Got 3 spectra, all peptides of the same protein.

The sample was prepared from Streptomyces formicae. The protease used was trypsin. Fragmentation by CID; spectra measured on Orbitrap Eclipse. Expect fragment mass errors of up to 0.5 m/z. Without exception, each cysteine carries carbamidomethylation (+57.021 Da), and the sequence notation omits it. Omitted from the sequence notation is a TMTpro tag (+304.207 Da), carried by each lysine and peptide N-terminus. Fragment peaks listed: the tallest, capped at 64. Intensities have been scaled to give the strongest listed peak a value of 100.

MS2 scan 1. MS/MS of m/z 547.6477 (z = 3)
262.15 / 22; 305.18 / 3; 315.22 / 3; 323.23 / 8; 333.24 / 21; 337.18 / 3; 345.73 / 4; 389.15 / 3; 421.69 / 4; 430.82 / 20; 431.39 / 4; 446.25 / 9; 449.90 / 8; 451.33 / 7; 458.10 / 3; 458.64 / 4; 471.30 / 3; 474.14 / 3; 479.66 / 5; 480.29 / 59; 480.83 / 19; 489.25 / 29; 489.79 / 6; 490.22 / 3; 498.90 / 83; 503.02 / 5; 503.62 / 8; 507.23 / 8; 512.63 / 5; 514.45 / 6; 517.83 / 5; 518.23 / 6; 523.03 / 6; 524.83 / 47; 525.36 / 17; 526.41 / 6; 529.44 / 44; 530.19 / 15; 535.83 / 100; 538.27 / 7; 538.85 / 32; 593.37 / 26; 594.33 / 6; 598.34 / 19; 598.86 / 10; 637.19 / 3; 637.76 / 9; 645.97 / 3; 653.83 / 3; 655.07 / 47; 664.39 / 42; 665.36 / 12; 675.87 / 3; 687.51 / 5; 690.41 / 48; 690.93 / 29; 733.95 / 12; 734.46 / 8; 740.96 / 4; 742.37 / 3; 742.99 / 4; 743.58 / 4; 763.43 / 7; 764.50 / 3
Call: GASVASTVAFLASR
Match confidence: confident
Assigned peaks: 262.15 -> y(2) | 315.22 -> y(3)-18 | 333.24 -> y(3) | 430.82 -> b(7)-18(2+) | 446.25 -> y(4) | 480.29 -> b(8)-18(2+) | 489.25 -> b(8)(2+) | 524.83 -> b(9)(2+) | 593.37 -> y(5) | 594.33 -> y(5) iso1 | 598.34 -> b(10)(2+) | 655.07 -> b(11)(2+) | 664.39 -> y(6) | 665.36 -> y(6) iso1 | 690.41 -> b(5) or b(12)(2+) | 733.95 -> b(13)(2+) | 763.43 -> y(7) | 764.50 -> y(7) iso1

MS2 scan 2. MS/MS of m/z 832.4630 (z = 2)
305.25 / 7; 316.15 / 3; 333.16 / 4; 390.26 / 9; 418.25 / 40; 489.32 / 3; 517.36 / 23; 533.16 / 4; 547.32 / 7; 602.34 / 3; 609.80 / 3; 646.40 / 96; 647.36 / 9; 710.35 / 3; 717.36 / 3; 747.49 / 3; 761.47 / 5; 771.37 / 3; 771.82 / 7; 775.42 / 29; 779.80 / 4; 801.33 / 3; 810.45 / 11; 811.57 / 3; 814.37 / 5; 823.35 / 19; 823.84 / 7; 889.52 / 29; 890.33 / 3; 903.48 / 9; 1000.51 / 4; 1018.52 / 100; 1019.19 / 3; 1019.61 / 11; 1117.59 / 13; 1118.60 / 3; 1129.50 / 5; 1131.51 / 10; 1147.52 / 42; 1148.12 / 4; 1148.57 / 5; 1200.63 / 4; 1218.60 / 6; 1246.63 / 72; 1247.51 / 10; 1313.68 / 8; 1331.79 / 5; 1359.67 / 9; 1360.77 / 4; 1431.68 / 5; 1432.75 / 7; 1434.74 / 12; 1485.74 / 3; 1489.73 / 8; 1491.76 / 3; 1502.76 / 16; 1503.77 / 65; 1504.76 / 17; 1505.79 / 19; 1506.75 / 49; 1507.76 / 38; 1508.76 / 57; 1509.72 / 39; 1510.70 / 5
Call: LVEEGADVTITGR
Match confidence: confident
Assigned peaks: 316.15 -> y(3)-17 | 333.16 -> y(3) | 390.26 -> a(1) | 418.25 -> b(1) | 489.32 -> a(2) | 517.36 -> b(2) | 547.32 -> y(5) | 646.40 -> y(6) or b(3) | 747.49 -> a(4) | 761.47 -> y(7) | 775.42 -> b(4) | 823.35 -> precursor-18(2+) | 889.52 -> y(9) | 890.33 -> y(9) iso1 | 903.48 -> b(6) | 1018.52 -> y(10) | 1117.59 -> b(8) | 1118.60 -> b(8) iso1 | 1129.50 -> y(11)-18 | 1147.52 -> y(11) | 1200.63 -> b(9)-18 | 1218.60 -> b(9) | 1246.63 -> y(12) | 1247.51 -> y(12) iso1 | 1313.68 -> b(10)-18 | 1331.79 -> b(10) | 1432.75 -> b(11) | 1489.73 -> b(12)

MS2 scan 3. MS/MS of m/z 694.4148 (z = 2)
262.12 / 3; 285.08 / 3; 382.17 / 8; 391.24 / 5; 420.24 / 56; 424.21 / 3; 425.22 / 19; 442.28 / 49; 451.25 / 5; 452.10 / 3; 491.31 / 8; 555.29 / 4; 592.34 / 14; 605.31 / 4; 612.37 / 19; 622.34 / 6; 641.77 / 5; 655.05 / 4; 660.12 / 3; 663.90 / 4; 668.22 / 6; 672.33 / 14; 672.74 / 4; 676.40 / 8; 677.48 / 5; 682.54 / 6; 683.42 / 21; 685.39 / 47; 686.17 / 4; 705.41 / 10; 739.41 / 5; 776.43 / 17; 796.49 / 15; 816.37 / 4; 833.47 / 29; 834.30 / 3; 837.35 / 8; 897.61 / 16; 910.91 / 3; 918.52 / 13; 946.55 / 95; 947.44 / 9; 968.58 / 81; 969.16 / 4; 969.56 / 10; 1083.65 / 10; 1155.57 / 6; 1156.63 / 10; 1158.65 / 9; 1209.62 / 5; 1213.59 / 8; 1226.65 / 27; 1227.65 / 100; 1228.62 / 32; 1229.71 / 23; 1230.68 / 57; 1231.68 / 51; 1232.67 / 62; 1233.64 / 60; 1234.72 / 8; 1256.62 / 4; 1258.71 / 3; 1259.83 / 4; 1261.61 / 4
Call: DATLAGIPLGR
Match confidence: confident
Assigned peaks: 420.24 -> b(1) | 424.21 -> y(4)-18 | 425.22 -> y(4)-17 | 442.28 -> y(4) | 491.31 -> b(2) | 555.29 -> y(5) | 592.34 -> b(3) | 612.37 -> y(6) | 683.42 -> y(7) | 685.39 -> precursor-18(2+) | 705.41 -> b(4) | 776.43 -> b(5) | 796.49 -> y(8) | 833.47 -> b(6) | 834.30 -> b(6) iso1 | 897.61 -> y(9) | 918.52 -> a(7) | 946.55 -> b(7) | 947.44 -> b(7) iso1 | 968.58 -> y(10) | 1156.63 -> b(9) | 1213.59 -> b(10)

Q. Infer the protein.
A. 3-oxoacyl-[acyl-carrier protein] reductase (KY5_0707, A0A291Q2K7).

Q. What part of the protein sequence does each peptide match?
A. LVEEGADVTITGR (27-39), DATLAGIPLGR (214-224), GASVASTVAFLASR (228-241).

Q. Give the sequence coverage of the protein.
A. Coverage = 38/275 residues = 14%.